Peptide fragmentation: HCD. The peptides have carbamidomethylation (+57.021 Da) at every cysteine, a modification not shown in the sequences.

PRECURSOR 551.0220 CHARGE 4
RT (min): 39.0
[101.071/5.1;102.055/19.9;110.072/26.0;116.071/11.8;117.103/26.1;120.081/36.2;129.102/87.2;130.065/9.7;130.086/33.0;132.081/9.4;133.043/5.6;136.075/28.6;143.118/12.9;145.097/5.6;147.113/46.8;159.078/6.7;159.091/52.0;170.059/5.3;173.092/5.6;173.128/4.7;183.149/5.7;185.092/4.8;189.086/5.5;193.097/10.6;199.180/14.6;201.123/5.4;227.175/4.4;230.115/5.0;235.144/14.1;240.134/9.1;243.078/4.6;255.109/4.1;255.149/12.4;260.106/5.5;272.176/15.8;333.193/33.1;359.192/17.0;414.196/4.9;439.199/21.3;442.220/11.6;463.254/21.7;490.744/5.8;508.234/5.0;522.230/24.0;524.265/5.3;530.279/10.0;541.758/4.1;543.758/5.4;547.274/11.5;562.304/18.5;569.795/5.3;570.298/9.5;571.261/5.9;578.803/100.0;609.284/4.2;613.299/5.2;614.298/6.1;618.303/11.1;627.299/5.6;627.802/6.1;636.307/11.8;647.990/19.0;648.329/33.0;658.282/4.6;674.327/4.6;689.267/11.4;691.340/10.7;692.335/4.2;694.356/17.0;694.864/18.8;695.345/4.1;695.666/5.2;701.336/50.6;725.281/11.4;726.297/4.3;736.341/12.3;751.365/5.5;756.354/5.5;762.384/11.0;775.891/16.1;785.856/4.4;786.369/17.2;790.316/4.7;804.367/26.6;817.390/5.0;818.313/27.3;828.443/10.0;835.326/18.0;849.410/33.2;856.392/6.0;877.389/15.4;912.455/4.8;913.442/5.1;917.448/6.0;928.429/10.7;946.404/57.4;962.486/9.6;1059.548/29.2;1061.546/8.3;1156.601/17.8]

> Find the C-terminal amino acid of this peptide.
Lysine, i.e. K.

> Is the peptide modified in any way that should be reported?
No, none.

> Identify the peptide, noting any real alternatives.
VCGREGEEKPPLSAETQWK 0.99

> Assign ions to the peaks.
578.80: y(10)^2, 129.10: y(1)-18, 159.09: imm. W, 701.34: y(18)^3, 147.11: y(1), 849.41: y(7), 333.19: y(2), 130.09: y(1)-17, 648.33: y(17)^3+i, 1059.55: y(9), 102.06: imm. E, 647.99: y(17)^3, 562.30: y(4), 1156.60: y(10), 762.38: y(6), 691.34: y(5), 530.28: y(9)^2, 962.49: y(8), 133.04: imm. C(cam), 260.11: b(2), 569.80: y(10)-18^2, 101.07: imm. Q

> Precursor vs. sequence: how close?
The theoretical m/z is 551.0218, which gives an error of +0.3 ppm.

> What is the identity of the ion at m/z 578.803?
m/z 578.803 is labelled y(10)^2, which refers to the last 10 residues (PPLSAETQWK), charge 2+.

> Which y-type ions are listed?
y1, y2, y4, y5, y6, y7, y8, y9, y10, y17 and y18.

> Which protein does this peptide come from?
Dimethylglycine dehydrogenase, mitochondrial (DMGDH, Q9UI17), residues 29 to 47.